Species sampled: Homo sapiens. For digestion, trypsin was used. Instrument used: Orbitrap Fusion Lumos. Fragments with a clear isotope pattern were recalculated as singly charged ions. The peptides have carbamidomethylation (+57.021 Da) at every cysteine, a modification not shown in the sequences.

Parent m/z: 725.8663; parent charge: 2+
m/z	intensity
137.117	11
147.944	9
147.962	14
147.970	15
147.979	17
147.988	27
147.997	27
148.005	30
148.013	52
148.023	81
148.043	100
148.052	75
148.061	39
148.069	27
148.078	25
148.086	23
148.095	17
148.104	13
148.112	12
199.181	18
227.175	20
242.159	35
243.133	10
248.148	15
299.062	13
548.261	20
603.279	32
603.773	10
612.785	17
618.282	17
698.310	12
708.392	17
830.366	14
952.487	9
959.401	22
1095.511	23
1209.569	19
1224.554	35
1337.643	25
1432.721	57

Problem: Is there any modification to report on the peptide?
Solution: Yes. Reportable: a heavy SILAC label on K4 and a heavy SILAC label on K13.

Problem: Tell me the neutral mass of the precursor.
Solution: With 1.00728 as the proton mass, (m/z − 1.00728) × 2 = 1449.718 Da.

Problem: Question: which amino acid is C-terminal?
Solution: K, that is, lysine.

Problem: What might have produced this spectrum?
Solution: LLEK(+8)EDSEAADSK(+8)
Match confidence: almost certain
Runners-up: n/a

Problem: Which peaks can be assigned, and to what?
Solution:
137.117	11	y(1)-H2O+
147.944	9	unknown
147.962	14	unknown
147.970	15	unknown
147.979	17	unknown
147.988	27	unknown
147.997	27	unknown
148.005	30	unknown
148.013	52	unknown
148.023	81	unknown
148.043	100	unknown
148.052	75	unknown
148.061	39	unknown
148.069	27	unknown
148.078	25	unknown
148.086	23	unknown
148.095	17	unknown
148.104	13	unknown
148.112	12	unknown
199.181	18	a(2)+
227.175	20	b(2)+
242.159	35	y(2)+
243.133	10	unknown
248.148	15	unknown
299.062	13	unknown
548.261	20	y(10)++
603.279	32	unknown
603.773	10	y(11)-H2O++
612.785	17	y(11)++
618.282	17	unknown
698.310	12	y(7)-NH3+
708.392	17	unknown
830.366	14	y(8)+
952.487	9	unknown
959.401	22	y(9)+
1095.511	23	y(10)+
1209.569	19	b(11)+
1224.554	35	y(11)+
1337.643	25	y(12)+
1432.721	57	unknown

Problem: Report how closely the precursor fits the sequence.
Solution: The m/z calculates to 725.8658, so the error is +0.7 ppm.

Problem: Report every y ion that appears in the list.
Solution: y2, y8, y9, y10, y11 and y12.

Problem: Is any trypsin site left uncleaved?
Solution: The peptide contains none.

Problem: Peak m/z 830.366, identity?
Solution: m/z 830.366 represents y(8)+, namely the last 8 residues (DSEAADSK), charge 1+.